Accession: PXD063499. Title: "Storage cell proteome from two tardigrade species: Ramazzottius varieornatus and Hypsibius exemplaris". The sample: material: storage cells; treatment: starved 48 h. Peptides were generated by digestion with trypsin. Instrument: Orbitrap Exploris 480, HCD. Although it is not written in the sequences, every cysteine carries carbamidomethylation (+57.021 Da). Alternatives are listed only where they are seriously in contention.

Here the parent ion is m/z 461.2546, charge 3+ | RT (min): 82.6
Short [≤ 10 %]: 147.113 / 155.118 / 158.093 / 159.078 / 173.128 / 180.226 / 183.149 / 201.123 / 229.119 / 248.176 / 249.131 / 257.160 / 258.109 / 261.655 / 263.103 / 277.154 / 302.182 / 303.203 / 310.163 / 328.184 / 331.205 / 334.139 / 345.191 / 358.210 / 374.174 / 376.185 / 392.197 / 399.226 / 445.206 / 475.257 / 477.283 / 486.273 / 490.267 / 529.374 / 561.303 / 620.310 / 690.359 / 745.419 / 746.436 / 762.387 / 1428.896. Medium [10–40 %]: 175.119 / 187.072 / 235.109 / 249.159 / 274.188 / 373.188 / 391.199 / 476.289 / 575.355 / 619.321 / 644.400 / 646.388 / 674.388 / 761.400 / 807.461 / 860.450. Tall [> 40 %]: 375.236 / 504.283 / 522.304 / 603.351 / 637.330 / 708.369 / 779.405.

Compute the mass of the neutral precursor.
It comes to 1380.742 Da, via (m/z − 1.00728) × 3.

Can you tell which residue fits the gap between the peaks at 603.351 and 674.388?
The interval measures 71.037 and matches alanine (A), residue mass 71.037.

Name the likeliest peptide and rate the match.
1. KFDIVAADFTVR (99%)

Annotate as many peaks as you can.
mz,ion
158.093,y1-NH3
159.078,internal AD-CO
173.128,internal TV-CO
175.119,y1
187.072,internal AD
201.123,internal TV
229.119,internal DI
235.109,internal FD-CO
248.176,a2
257.160,y2-NH3
258.109,internal AAD
261.655,y4^2+
263.103,internal FD
274.188,y2
302.182,b5^2+
310.163,y5-H2O^2+
328.184,internal DIV
334.139,internal ADF
358.210,y3-NH3
373.188,b3-H2O
374.174,b3-NH3
375.236,y3
376.185,internal FDI
391.199,b3
399.226,internal DIVA
475.257,internal FDIV
476.289,a4
486.273,b4-H2O
504.283,b4
522.304,y4
575.355,a5
603.351,b5
619.321,y5-H2O
620.310,y5-NH3
637.330,y5
674.388,b6
690.359,y6-H2O
708.369,y6
745.419,b7
761.400,y7-H2O
762.387,y7-NH3
779.405,y7
860.450,b8

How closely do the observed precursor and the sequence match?
Calc. m/z 461.2540, error +1.3 ppm.